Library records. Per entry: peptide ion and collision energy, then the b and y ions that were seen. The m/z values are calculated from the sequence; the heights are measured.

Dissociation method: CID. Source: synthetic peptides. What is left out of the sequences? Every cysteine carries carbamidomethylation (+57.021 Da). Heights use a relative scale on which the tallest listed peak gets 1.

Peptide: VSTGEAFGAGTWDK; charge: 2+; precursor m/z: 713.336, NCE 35
1326.596 (0.027) y(13)
1279.559 (0.065) b(13)
1239.564 (0.138) y(12)
1164.532 (0.036) b(12)
1138.516 (0.220) y(11)
1081.495 (0.110) y(10)
978.453 (0.045) b(11)
952.452 (0.600) y(9)
881.415 (0.793) y(8)
877.405 (0.057) b(10)
820.384 (0.148) b(9)
749.346 (0.044) b(8)
734.347 (1.000) y(7)
692.325 (0.174) b(7)
677.325 (0.214) y(6)
663.802 (0.179) y(13)²⁺
620.286 (0.674) y(12)²⁺
606.288 (0.524) y(5)
569.762 (0.027) y(11)²⁺
549.267 (0.137) y(4)
545.257 (0.136) b(6)
541.251 (0.017) y(10)²⁺
476.730 (0.002) y(9)²⁺
474.219 (0.078) b(5)
448.219 (0.123) y(3)
441.211 (0.004) y(8)²⁺
345.177 (0.013) b(4)
288.155 (0.031) b(3)
262.140 (0.054) y(2)

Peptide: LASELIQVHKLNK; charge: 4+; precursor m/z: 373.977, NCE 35
755.430 (0.007) b(7)
738.462 (0.006) y(6)
690.404 (0.009) y(12)²⁺
654.885 (0.018) y(11)²⁺
639.394 (0.012) y(5)
627.371 (0.019) b(6)
611.369 (0.086) y(10)²⁺
560.330 (0.004) b(10)²⁺
546.848 (0.483) y(9)²⁺
514.287 (0.316) b(5)
502.335 (0.023) y(4)
496.282 (0.162) b(9)²⁺
490.306 (0.534) y(8)²⁺
460.605 (0.612) y(12)³⁺
449.598 (0.055) b(12)³⁺
436.926 (1.000) y(11)³⁺
433.764 (0.873) y(7)²⁺
401.203 (0.154) b(4)
374.240 (0.002) y(3)
364.901 (0.514) y(9)³⁺
327.206 (0.160) y(8)³⁺
320.200 (0.057) y(5)²⁺
289.512 (0.155) y(7)³⁺
272.160 (0.049) b(3)
261.156 (0.048) y(2)
251.671 (0.017) y(4)²⁺
185.128 (0.205) b(2)
147.113 (0.041) y(1)
131.081 (0.010) y(2)²⁺

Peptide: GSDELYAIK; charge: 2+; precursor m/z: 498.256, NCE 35
938.483 (0.001) y(8)
851.451 (1.000) y(7)
849.399 (0.978) b(8)
736.424 (0.671) y(6)
736.315 (0.671) b(7)
665.278 (0.293) b(6)
607.381 (0.697) y(5)
502.214 (0.164) b(5)
494.297 (0.006) y(4)
469.745 (0.115) y(8)²⁺
426.229 (0.417) y(7)²⁺
389.130 (0.197) b(4)
368.716 (0.002) y(6)²⁺
331.234 (0.539) y(3)
304.194 (0.007) y(5)²⁺
260.197 (0.397) y(2)
260.088 (0.397) b(3)
147.113 (0.153) y(1)
145.061 (0.035) b(2)

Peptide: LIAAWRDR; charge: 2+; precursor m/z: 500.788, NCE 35
887.485 (0.002) y(7)
826.457 (1.000) b(7)
774.401 (0.148) y(6)
711.430 (0.065) b(6)
703.363 (0.055) y(5)
632.326 (0.053) y(4)
555.329 (0.019) b(5)
446.247 (0.022) y(3)
444.246 (0.172) y(7)²⁺
387.704 (0.341) y(6)²⁺
369.250 (0.022) b(4)
356.219 (0.004) b(6)²⁺
352.185 (0.094) y(5)²⁺
316.667 (0.023) y(4)²⁺
298.213 (0.082) b(3)
290.146 (0.065) y(2)
227.175 (0.162) b(2)
175.119 (0.395) y(1)